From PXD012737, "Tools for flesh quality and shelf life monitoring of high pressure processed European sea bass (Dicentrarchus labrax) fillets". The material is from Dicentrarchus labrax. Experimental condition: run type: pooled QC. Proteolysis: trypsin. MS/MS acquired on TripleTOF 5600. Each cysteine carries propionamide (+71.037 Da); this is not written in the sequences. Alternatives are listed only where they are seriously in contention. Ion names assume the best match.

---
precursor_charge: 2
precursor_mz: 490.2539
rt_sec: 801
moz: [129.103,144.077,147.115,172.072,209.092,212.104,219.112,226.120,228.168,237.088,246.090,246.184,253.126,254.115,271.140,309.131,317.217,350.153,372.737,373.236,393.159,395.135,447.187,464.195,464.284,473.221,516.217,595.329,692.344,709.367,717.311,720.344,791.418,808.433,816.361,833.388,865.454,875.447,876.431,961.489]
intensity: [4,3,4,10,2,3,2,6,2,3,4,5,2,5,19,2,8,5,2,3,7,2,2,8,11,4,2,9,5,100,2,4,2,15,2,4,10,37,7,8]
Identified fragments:
ion	m/z
y1+	147.115
y2+	246.184
y3+	317.217
y4+	464.284
y5+	595.329
y6+	709.367
y7+	808.433
y8+	865.454
b2+	172.072
b3+	271.140
b5+	516.217
b8+	833.388
y1-H2O+	129.103
y2-H2O+	228.168
y6-NH3+	692.344
y7-NH3+	791.418
b3-H2O+	253.126
b3-NH3+	254.115
b7-NH3+	717.311
b8-NH3+	816.361
a2+	144.077
int(FA)	219.112
int(NM)	246.090
int(MFA)	350.153
int(NMF)	393.159
int(NMFA)	464.195
Likeliest peptide: NGVNMFAVK, 0.99
Mods: none; Molecular formula: C43H70N12O12S; Monoisotopic mass: 978.4957 Da; Explained intensity: 75%; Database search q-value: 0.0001; From protein: C1q domain-containing protein (LOC127368403, A0A8C4E9R9); Location: 124-132; Taxon: Dicentrarchus labrax; Measured neutral mass: 978.493 Da